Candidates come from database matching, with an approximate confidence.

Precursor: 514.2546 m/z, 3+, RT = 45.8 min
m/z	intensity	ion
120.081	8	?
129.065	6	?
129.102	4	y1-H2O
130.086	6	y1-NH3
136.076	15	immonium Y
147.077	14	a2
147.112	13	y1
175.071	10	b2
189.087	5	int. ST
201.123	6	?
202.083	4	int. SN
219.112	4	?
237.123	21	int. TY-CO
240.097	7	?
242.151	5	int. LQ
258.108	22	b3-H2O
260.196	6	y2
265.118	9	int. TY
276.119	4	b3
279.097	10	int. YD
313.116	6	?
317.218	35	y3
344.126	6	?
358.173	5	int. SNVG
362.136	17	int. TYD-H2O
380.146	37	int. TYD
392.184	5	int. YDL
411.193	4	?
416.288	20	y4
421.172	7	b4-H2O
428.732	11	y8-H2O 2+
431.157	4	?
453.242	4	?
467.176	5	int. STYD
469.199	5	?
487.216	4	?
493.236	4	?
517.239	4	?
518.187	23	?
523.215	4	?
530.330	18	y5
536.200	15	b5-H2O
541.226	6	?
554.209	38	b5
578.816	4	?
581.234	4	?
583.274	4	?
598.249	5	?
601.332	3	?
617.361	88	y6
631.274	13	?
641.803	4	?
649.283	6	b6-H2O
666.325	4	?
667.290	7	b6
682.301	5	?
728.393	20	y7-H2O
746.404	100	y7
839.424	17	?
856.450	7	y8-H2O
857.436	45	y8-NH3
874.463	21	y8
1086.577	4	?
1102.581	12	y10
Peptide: SSTYDLQESNVGLK
Estimated confidence: secure
Modifications: none
Formula: C65H105N17O26
Cleavages seen: 12 of 13
From protein: Septin (Septin6, A0A8I6AA08)
Residues: 83-96
Protein's organism: Rattus norvegicus
Residues the ladder does not order: none

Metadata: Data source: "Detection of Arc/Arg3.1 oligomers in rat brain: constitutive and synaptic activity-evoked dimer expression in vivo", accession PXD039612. In terms of species, the sample is from Rattus norvegicus. enzyme=trypsin. Instrument used: Orbitrap Exploris 480. Fragmentation used: HCD.